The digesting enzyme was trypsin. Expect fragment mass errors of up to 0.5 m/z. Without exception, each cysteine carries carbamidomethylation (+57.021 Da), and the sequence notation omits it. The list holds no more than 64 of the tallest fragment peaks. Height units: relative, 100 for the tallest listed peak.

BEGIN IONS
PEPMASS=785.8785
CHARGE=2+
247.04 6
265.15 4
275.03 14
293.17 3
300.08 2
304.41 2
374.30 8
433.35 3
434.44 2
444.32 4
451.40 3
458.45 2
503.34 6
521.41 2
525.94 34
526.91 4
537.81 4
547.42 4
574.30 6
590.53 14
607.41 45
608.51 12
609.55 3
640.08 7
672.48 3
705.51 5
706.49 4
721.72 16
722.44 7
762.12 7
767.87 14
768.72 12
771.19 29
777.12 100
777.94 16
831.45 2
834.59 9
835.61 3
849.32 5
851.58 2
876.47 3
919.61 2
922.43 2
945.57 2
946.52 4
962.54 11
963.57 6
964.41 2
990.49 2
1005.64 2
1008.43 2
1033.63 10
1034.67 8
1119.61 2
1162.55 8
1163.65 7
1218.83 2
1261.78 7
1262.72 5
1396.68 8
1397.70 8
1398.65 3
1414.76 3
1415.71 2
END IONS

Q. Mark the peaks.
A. y3 +LRR = 444.32, y4 +Y = 607.41, y5 +D = 722.44, y6 +E = 851.58, y8++ +AQ = 525.94, y9++ +E = 590.53, y10++ +V = 640.08, y11++ +Y = 721.72, b2 +(+42.01)-SY = 293.17, b4 +VE = 521.41, b7 +AQE = 849.32, b11 = 1396.68, y5-NH3 = 705.51, y6-NH3 = 834.59, y7-NH3 = 962.54, y8-NH3 = 1033.63, y9-NH3 = 1162.55, y10-NH3 = 1261.78, b2-H2O = 275.03, b3-H2O = 374.30, b4-H2O = 503.34, b5-H2O = 574.30, b7-H2O = 831.45, b8-H2O = 946.52, a2 = 265.15, precursor-H2O++ = 777.12, y4 isotope = 608.51, y6-NH3 isotope = 835.61, y7-NH3 isotope = 963.57, y8-NH3 isotope = 1034.67, y9-NH3 isotope = 1163.65, y10-NH3 isotope = 1262.72, b11 isotope = 1397.70

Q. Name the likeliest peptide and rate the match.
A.
1. (+42.01)-SYVEAQEDYLRR, 0.85
2. something unlisted, 0.15